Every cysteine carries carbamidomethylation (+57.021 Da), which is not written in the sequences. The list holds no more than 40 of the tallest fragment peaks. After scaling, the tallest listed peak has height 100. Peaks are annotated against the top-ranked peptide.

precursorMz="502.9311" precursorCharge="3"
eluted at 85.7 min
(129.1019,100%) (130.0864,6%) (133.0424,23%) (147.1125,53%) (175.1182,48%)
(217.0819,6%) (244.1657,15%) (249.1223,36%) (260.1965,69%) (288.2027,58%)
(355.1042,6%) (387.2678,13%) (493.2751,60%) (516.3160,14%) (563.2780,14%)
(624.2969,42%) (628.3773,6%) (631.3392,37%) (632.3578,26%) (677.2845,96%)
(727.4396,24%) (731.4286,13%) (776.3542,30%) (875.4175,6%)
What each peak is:
y1-H2O	129.1019
y1-NH3	130.0864
y1	147.1125
y2	260.1965
b10++	624.2969
y5	632.3578
b5	677.2845
y6	731.4286
b6	776.3542
b7	875.4175
Candidate: RFEEDVVQ[+0.9840]KDIK
Probability correct: 90%
Competing matches: none in contention
Calculated monoisotopic mass: 1505.7726 Da
Precursor error: -0.7 ppm
Protein match: Chaperone protein DnaK (dnaK, Q88DU2)
Position in protein: 76-87
Order not shown by the fragments: R1-D5, Q8-D10

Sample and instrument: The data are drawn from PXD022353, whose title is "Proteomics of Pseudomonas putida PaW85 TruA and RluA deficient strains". The sample material stems from Pseudomonas putida KT2440. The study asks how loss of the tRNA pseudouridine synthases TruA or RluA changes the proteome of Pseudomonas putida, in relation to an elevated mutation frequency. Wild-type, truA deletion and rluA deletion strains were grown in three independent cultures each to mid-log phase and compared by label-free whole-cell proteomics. The sample: strain: PaW85 (KT2440 isogenic); material: whole cells; genotype: truA deletion; medium: M9 glucose + casamino acids; time: mid-log phase. For digestion, trypsin was used. Instrument used: LTQ Orbitrap XL.